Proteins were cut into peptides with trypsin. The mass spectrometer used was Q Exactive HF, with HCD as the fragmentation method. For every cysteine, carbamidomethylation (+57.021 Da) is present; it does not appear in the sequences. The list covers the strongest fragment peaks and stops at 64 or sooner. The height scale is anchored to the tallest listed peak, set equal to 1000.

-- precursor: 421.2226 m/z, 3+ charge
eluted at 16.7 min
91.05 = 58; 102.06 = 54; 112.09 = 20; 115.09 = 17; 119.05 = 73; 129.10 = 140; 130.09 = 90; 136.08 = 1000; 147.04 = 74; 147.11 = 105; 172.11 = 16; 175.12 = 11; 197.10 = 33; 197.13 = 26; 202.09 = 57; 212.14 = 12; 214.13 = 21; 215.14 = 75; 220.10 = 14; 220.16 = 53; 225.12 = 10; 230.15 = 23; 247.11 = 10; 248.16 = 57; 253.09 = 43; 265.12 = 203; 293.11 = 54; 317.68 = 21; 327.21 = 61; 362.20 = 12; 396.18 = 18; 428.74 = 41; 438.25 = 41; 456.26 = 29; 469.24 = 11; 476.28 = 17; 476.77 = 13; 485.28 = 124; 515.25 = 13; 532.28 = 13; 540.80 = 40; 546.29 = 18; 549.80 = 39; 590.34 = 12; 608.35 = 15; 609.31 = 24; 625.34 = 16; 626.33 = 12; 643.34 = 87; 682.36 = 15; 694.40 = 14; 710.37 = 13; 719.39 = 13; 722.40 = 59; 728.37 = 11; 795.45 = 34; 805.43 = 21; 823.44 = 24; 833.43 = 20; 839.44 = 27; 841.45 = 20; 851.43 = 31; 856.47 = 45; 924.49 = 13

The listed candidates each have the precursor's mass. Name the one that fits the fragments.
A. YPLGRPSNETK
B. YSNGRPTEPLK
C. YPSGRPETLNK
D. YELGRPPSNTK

Answer D: YELGRPPSNTK. b and y ions matched: 3 for A, 2 for B, 2 for C and 11 for D.

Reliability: 99%
Assignments: 102.06 immonium E; 112.09 immonium R-NH3; 129.10 y1-H2O; 130.09 y1-NH3; 136.08 immonium Y; 147.11 y1; 214.13 internal GR; 225.12 y4^2; 230.15 y2-H2O; 248.16 y2; 265.12 a2; 293.11 b2; 327.21 internal LGR; 362.20 y3; 428.74 y8^2; 438.25 internal RPPS; 456.26 internal ELGR; 476.28 y9-H2O^2; 476.77 y9-NH3^2; 485.28 y9^2; 540.80 y10-H2O^2; 546.29 y5; 549.80 y10^2; 643.34 y6; 839.44 y8-NH3; 856.47 y8